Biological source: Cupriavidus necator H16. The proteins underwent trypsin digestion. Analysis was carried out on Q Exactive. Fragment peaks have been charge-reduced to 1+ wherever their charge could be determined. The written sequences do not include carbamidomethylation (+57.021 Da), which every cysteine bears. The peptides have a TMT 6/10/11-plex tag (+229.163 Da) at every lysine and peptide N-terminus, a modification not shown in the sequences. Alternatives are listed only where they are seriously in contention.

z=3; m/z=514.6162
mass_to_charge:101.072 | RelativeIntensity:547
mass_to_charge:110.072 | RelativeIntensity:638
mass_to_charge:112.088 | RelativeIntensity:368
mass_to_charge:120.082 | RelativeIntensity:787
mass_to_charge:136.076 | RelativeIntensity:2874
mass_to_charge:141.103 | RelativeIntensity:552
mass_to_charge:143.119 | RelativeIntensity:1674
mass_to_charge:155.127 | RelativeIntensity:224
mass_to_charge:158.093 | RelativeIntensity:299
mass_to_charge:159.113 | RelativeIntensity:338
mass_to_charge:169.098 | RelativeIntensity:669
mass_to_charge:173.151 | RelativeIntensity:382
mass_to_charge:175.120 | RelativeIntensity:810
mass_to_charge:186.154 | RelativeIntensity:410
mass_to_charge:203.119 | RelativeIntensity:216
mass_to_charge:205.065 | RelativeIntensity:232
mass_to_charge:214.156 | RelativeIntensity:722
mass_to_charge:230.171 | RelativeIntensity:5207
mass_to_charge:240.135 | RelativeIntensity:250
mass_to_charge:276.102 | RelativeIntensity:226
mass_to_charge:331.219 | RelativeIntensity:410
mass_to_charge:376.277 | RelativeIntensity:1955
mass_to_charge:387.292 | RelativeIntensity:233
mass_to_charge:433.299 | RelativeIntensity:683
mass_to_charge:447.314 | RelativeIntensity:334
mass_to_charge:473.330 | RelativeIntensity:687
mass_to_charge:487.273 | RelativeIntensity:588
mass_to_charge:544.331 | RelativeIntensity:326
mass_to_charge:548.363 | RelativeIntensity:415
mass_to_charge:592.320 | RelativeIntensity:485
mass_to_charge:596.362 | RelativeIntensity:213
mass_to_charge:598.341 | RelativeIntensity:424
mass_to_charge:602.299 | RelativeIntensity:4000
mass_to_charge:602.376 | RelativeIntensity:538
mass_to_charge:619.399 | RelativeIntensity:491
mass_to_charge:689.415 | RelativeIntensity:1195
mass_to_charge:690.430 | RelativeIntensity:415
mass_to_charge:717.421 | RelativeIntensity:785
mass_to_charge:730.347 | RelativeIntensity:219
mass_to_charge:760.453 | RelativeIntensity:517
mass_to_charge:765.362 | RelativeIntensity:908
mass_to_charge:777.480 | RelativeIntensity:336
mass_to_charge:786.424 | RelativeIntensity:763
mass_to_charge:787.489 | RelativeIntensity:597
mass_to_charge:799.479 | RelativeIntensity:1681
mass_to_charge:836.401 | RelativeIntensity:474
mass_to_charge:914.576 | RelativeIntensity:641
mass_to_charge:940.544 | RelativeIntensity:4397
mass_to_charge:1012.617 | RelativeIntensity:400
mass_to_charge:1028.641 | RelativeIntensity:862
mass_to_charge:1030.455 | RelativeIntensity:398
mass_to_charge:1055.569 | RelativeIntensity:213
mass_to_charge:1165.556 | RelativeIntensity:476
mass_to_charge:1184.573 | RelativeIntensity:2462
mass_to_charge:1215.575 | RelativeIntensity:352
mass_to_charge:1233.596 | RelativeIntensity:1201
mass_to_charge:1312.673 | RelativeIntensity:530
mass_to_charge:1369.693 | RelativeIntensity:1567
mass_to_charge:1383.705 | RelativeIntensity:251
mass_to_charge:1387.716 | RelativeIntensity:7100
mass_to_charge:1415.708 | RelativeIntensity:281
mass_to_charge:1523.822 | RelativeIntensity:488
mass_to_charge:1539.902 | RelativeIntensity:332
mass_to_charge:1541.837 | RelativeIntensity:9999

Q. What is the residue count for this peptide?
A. Residues: 9.

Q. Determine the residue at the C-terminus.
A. That is lysine (K).

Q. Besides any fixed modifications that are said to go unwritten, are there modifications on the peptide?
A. No.

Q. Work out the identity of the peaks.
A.
* 376.277 = y_1 +K
* 777.480 = y_5
* 940.544 = y_6 +Y
* 1055.569 = y_7 +D
* 592.320 = y_8^2+ +Q
* 487.273 = b_2 +EQ
* 602.299 = b_3 +D
* 765.362 = b_4 +Y
* 836.401 = b_5 +A
* 689.415 = y_4-17
* 760.453 = y_5-17
* 331.219 = a_1
* 1541.837 = p
* 101.072 = immonium Q
* 112.088 = immonium R-17
* 136.076 = immonium Y
* 230.171 = intact tag

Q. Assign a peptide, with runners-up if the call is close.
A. EQDYASSRK, confident, 99%

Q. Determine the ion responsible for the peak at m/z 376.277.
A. Peak m/z 376.277 -> y_1: the last residue (K), charge 1+.

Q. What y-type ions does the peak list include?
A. y1, y5, y6, y7 and y8.

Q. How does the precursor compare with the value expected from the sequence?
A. The error is +1.1 ppm, given a calculated m/z of 514.6156.